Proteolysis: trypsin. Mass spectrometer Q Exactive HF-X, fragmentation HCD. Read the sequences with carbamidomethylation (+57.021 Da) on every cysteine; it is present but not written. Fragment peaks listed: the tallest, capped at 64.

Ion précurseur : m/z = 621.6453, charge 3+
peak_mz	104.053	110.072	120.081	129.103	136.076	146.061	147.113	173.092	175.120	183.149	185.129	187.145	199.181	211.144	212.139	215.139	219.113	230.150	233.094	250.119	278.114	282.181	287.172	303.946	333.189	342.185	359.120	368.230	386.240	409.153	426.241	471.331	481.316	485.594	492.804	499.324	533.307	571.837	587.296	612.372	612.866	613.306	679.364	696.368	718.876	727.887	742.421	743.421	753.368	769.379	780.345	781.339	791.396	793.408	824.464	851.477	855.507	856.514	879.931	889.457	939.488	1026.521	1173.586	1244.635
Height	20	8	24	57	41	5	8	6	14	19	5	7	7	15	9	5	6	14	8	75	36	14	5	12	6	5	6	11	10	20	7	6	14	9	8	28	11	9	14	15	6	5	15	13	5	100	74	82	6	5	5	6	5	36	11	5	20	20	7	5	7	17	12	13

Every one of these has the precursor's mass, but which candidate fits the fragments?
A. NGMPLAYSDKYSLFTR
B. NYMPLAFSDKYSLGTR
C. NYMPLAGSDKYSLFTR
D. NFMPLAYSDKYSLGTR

Candidate B.

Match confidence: 99%
Fragment annotation: 727.887 is y13++; 250.119 is a2; 136.076 is Y immonium; 278.114 is b2; 793.408 is y14++; 120.081 is F immonium; 409.153 is b3; 104.053 is M immonium; 183.149 is int. PL-CO; 1026.521 is y9; 211.144 is int. PL; 679.364 is y12++; 282.181 is int. PLA; 587.296 is y10++; 175.120 is y1; 1244.635 is y11; 696.368 is y6; 1173.586 is y10; 533.307 is y5; 824.464 is y7; 485.594 is y13+++; 939.488 is y8; 333.189 is y3; 219.113 is int. AF; 342.185 is int. MPL; 718.876 is y13-H2O++; 185.129 is int. LA